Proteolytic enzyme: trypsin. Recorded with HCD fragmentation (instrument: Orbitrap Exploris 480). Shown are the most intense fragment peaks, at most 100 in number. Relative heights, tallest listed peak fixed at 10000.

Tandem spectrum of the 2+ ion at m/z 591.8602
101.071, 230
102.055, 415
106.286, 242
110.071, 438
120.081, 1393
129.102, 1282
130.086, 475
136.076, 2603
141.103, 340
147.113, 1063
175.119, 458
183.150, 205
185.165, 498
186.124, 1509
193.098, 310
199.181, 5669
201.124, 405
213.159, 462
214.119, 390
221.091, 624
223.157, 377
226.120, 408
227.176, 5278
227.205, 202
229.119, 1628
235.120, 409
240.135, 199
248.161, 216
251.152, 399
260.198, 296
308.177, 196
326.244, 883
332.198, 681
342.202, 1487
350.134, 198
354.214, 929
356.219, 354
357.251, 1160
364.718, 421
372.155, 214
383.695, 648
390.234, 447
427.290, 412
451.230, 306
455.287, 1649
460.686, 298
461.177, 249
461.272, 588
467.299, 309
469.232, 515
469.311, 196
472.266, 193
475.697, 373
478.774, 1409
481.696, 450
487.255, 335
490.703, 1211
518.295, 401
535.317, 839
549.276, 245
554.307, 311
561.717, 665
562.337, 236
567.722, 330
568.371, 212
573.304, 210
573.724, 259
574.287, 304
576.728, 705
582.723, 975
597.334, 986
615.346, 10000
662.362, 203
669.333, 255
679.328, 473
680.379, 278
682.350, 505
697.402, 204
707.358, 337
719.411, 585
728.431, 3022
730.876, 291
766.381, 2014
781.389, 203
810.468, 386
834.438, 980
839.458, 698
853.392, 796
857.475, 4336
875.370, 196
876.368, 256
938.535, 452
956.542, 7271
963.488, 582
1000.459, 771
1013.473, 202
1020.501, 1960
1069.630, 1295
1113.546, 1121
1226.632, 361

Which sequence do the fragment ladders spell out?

Since the precursor at m/z 591.8602 has charge 2+, its neutral mass is 1181.706 Da.

y series from the C-terminal end, starting value H2O + H+ (19.018):
y1 147.113: +128.095 = K
y3 390.234: +243.121 = a gap that may be D + K, or R + S (this step gives no order)
y4 461.272: +71.038 = A
y5 518.295: +57.023 = G
y6 615.346: +97.051 = P
y7 728.431: +113.085 = L/I
y8 857.475: +129.044 = E
y9 956.542: +99.067 = V
y10 1069.630: +113.088 = L/I
Last y -> MH+ (whole peptide): 113.08 = L/I

The b ladder begins at 1.007 (a proton) and is read from the N-terminus:
b2 227.176: +226.169 = possibly L/I + L/I
b3 326.244: +99.068 = V
b4 455.287: +129.043 = E
b5 568.371: +113.084 = L/I

From these steps alone: LLVELPGA<gap 243.121>K. Leu and Ile weigh the same, so both are written L.

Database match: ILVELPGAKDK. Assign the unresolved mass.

KD weighs 243.122, for the gap of 243.121.
Total: 1181.702 Da calculated, 1181.706 Da from the precursor.

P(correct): 0.99
Peak labels:
102.055  Imm-E
129.102  y1-H2O+
130.086  y1-NH3+
147.113  y1+
185.165  int LV-CO
199.181  a2+
201.124  int VE-CO
213.159  int LV
226.120  int PGA
227.176  b2+
229.119  int VE
308.177  y6++
326.244  b3+
342.202  int LVE
354.214  int PGAK
364.718  y7++
390.234  y3+
427.290  a4+
455.287  b4+
461.272  y4+
478.774  y9++
518.295  y5+
535.317  y10++
568.371  b5+
597.334  y6-H2O+
615.346  y6+
728.431  y7+
839.458  y8-H2O+
857.475  y8+
938.535  y9-H2O+
956.542  y9+
1069.630  y10+
Probable co-eluting peptide: YGEDSFQPIK/2 at m/z 592.28, with b2+ 221.091, y2+ 260.198, b3+ 350.134, y3+ 357.251, y6+ 719.411, y7+ 834.438, y9+ 1020.501